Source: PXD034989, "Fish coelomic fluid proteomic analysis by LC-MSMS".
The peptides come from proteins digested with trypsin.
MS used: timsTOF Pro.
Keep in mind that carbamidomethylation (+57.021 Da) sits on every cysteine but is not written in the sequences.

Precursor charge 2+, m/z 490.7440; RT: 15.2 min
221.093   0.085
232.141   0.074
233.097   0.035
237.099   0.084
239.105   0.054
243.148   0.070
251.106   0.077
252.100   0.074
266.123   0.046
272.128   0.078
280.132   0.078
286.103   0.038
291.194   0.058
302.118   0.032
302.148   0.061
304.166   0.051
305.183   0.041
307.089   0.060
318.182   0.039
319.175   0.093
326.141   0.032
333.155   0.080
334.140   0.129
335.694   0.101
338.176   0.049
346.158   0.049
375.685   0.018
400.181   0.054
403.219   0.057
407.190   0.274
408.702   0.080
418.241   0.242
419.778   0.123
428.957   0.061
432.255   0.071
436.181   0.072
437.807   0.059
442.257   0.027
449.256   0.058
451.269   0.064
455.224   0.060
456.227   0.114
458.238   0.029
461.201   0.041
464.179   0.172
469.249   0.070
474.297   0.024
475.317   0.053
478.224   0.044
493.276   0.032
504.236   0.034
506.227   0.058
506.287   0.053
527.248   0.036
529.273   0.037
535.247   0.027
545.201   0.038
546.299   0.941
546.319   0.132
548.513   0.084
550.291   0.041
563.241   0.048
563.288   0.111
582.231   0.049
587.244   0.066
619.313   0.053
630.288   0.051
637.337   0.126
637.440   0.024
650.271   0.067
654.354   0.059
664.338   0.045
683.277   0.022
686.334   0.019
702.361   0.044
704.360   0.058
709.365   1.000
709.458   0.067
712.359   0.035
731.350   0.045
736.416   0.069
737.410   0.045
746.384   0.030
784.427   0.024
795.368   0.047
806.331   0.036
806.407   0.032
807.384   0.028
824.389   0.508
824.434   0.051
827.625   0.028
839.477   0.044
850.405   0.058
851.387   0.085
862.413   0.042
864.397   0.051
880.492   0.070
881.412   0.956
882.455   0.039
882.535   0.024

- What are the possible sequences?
  VGDYGAVSGR
Certainty: near certain

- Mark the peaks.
  221.093: int(YG)
232.141: y2
272.128: b3
302.148: y3-NH3
319.175: y3
418.241: y4
529.273: y6-NH3
546.299: y6
563.241: b6
709.365: y7
824.389: y8
864.397: y9-NH3
881.412: y9

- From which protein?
  Cathepsin Z (ctsz, A0A8C9WX67, Sander lucioperca), residues 222 to 231.

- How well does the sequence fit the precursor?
  The calculated value is m/z 490.7434, and the resulting error is +1.2 ppm.

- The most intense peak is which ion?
  Ion y7 is the peak at m/z 709.365: the last 7 residues (YGAVSGR), charge 1+.

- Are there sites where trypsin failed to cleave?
  No missed cleavages.